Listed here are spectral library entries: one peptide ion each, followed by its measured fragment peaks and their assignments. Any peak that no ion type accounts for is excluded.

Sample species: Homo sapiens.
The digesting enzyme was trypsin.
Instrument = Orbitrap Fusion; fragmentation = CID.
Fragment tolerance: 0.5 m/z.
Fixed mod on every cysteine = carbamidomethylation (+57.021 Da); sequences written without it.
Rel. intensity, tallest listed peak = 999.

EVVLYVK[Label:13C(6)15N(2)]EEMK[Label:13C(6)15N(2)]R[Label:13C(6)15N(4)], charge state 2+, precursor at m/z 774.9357
1364.64 | 75 = b11
1221.56 | 99 = y9
1109.48 | 75 = y8 isotope
1108.46 | 250 = y8
1097.38 | 53 = b9
968.50 | 44 = b8
946.37 | 55 = y7 isotope
945.43 | 218 = y7
846.43 | 322 = y6
765.67 | 999 = p-H2O 2+
710.38 | 421 = y5 or y11 2+
703.20 | 72 = b6
660.87 | 309 = y10 2+
611.44 | 211 = y9 2+
604.25 | 84 = b5
581.23 | 107 = y4
554.67 | 104 = y8 2+
441.32 | 45 = b4
423.13 | 46 = b4-H2O
Assignment confidence: firm, 99%

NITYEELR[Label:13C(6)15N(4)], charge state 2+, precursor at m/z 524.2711
846.37 | 23 = b7-NH3
821.32 | 215 = y6 isotope
820.35 | 999 = y6
720.33 | 27 = y5 isotope
719.35 | 184 = y5
556.20 | 53 = y4
515.09 | 743 = p-H2O 2+
474.29 | 38 = b4-H2O
467.23 | 21 = y7 2+
329.24 | 55 = b3
228.11 | 222 = b2
200.15 | 254 = a2
Assignment confidence: firm, 99%

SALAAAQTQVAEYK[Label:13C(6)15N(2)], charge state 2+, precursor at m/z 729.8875
1141.46 | 127 = b12
1116.49 | 127 = y10
1045.47 | 120 = y9
1012.46 | 146 = b11
974.40 | 171 = y8
941.40 | 104 = b10
923.38 | 104 = b10-H2O
846.42 | 134 = y7
745.31 | 93 = y6
720.59 | 999 = p-H2O 2+
714.28 | 412 = b8
651.05 | 94 = y12 2+
613.22 | 173 = b7
518.19 | 122 = y4
447.15 | 145 = y3
414.28 | 103 = b5
Assignment confidence: firm, 99%